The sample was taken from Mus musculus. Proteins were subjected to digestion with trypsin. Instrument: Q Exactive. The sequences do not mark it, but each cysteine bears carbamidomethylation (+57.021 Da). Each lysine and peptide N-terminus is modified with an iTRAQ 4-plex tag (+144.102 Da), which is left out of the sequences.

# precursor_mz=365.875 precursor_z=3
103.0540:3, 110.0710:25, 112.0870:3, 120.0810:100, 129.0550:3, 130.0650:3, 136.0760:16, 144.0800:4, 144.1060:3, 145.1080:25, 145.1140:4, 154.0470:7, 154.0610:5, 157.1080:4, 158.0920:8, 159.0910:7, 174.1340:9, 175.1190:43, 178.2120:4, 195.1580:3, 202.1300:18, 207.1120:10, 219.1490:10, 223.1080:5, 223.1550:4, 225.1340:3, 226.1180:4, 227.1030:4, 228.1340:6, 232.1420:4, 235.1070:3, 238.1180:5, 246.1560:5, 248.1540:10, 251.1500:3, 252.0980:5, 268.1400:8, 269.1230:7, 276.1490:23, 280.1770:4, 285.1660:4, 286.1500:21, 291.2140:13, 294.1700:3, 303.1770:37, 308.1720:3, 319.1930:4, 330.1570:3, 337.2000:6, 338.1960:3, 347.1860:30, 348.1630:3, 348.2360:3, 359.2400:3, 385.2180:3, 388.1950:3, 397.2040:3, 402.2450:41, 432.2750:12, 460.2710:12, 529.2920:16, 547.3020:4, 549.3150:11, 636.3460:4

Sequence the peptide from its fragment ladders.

From precursor m/z 365.875 and charge 3+, the neutral mass comes to 1094.603 Da.

y-ion ladder, read starting at the C-terminus, from H2O plus a proton (19.018):
y1 175.1190: +156.1012 = R
y2 303.1770: +128.0580 = Q
y3 402.2450: +99.0680 = V
y4 549.3150: +147.0700 = F
y5 636.3460: +87.0310 = S
Taking the last y ion from MH+ leaves 459.26 = an unresolved gap

In the b series, reading runs from the N-terminus and begins at a proton (1.007):
b1 276.1490: +275.1417 = M with the terminal +144.10
b2 347.1860: +71.0370 = A
b3 460.2710: +113.0850 = L/I
b4 547.3020: +87.0310 = S

The peptide in the match is MALSFVQR, at 1094.603 Da by calculation. Note that the steps do not separate L from I.

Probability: 0.99
Fragment ions: R-NH3 immonium (112.0870) | F immonium (120.0810) | tag ion (145.1080) | y1-H2O (157.1080) | y1-NH3 (158.0920) | y1 (175.1190) | SF-CO internal (207.1120) | VQ internal (228.1340) | SF internal (235.1070) | a1 (248.1540) | b1 (276.1490) | y2-H2O (285.1660) | y2-NH3 (286.1500) | y2 (303.1770) | a2 (319.1930) | b2 (347.1860) | y3-NH3 (385.2180) | y3 (402.2450) | a3 (432.2750) | b3 (460.2710) | b4-H2O (529.2920) | b4 (547.3020) | y4 (549.3150) | y5 (636.3460)